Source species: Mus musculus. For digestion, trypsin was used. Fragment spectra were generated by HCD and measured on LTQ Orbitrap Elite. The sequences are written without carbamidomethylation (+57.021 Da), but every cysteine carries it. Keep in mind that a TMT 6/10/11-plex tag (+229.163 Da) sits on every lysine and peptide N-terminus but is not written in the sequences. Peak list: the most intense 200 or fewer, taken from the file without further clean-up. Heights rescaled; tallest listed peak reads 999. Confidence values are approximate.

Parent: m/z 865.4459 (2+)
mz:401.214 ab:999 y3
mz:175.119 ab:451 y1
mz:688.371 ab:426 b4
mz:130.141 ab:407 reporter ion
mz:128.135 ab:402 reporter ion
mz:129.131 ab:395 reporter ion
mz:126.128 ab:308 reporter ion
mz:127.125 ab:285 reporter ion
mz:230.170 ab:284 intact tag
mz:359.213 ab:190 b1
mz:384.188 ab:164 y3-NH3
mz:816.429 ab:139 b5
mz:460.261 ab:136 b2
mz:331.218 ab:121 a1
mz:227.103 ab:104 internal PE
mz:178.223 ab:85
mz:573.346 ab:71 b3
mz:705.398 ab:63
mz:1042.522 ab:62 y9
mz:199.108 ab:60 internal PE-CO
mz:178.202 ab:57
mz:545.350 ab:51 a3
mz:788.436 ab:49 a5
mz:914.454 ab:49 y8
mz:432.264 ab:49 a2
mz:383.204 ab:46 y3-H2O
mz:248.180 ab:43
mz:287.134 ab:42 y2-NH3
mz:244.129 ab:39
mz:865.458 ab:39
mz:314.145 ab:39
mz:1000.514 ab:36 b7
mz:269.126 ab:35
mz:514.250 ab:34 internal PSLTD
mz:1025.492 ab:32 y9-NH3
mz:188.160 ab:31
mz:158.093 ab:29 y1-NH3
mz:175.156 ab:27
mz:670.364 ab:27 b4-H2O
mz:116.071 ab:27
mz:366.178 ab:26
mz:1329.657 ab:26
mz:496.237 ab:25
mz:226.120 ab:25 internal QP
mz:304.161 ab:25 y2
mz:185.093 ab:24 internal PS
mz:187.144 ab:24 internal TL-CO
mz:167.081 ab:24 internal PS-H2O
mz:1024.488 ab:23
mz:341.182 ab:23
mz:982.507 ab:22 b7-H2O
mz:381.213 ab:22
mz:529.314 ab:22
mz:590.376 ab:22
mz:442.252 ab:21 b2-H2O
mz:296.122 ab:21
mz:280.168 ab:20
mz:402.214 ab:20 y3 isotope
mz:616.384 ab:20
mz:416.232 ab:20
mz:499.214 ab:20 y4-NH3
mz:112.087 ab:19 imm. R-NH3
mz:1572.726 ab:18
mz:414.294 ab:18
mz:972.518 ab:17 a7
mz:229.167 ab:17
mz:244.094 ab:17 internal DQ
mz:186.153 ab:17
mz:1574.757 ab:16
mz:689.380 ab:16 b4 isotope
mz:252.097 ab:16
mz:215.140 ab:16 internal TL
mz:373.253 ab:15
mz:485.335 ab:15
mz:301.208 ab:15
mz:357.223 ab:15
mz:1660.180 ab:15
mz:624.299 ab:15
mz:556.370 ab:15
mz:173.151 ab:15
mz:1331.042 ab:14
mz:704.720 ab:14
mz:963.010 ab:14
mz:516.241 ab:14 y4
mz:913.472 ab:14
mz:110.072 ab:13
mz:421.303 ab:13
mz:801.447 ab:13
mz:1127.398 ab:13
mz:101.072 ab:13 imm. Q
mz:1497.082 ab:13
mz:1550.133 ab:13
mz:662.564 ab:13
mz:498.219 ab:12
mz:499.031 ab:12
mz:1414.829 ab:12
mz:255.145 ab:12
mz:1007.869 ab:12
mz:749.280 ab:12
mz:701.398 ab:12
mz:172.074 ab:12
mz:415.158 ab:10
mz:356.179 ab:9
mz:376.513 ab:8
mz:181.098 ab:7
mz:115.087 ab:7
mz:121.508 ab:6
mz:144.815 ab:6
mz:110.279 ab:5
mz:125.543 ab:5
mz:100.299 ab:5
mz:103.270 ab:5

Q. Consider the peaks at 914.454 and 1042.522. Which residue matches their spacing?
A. Measured gap 128.068 versus residue mass 128.059: a match to glutamine (Q).

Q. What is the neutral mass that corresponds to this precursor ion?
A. The m/z less the proton mass (1.00728), all multiplied by 2, is 1728.877 Da.

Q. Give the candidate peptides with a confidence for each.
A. ETLDQPSLTDPER, high, 99%

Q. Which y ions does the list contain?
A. y1, y2, y3, y4, y8 and y9.

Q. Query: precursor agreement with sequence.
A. Calculation gives m/z 865.4439, hence an error of +2.3 ppm.

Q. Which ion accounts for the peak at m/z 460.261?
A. That's b2 at m/z 460.261, in other words the first 2 residues (ET), charge 1+.

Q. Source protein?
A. Transmembrane protein 143 (Tmem143, Q8VD26), residues 131 to 143.